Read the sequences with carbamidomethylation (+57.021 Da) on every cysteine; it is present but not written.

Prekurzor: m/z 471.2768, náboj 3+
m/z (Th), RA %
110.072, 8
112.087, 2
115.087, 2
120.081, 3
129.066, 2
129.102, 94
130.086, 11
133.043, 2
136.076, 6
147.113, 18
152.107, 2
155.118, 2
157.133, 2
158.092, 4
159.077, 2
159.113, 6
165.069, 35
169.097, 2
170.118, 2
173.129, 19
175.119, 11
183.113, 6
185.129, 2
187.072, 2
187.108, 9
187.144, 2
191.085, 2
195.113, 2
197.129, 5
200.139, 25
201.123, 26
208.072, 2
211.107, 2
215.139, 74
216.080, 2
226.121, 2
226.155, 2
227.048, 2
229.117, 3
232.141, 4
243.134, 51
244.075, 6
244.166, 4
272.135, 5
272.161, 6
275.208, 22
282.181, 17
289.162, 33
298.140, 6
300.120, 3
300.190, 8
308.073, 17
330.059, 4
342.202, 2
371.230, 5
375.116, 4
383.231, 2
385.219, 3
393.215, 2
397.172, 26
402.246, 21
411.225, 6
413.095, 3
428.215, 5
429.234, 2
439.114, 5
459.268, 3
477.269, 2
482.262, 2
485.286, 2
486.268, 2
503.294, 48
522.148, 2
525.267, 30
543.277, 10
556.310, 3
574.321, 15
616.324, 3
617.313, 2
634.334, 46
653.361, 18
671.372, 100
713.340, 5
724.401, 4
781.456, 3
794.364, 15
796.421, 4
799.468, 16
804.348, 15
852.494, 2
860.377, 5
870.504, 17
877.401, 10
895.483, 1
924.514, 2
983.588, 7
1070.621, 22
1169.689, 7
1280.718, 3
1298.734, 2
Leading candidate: LEVSLAKPPSDKK
Confidence in the match: 0.99
Mods: none
Formula: C63H110N16O20
Calculated monoisotopic mass: 1410.8082 Da
Matched intensity: 63%
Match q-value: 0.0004
Neutral mass: 1410.809 Da
Labelled peaks:
mz,ion
671.372,y6
129.102,y1-H2O
215.139,a2
243.134,b2
525.267,internal-PPSDK
201.123,internal-SL
397.172,internal-PPSD
200.139,internal-AK
1070.621,y10
275.208,y2
173.129,internal-SL-CO
653.361,y6-H2O
147.113,y1
282.181,internal-VSL-H2O
870.504,y8
799.468,y7
574.321,y5
130.086,y1-NH3
187.108,y3-NH3²⁺
300.190,internal-VSL
1169.689,y11
983.588,y9
272.161,internal-SLA
183.113,internal-SL-H2O
411.225,b4-H2O
371.230,b7²⁺
428.215,internal-PSDK
229.117,internal-EV
300.120,internal-PSD
781.456,y7-H2O
556.310,y5-H2O
1280.718,y12-H2O
1298.734,y12
185.129,internal-LA
157.133,internal-LA-CO
211.107,internal-EV-H2O
477.269,y4
342.202,b3
429.234,b4
226.155,internal-KP
195.113,internal-PP
852.494,y8-H2O

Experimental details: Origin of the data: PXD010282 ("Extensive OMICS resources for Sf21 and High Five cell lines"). The study covers Spodoptera frugiperda and Trichoplusia ni. Peptides were produced with trypsin as the protease. These are deconvoluted peaks, so an ion of higher charge, the precursor included, can appear at its 1+ m/z.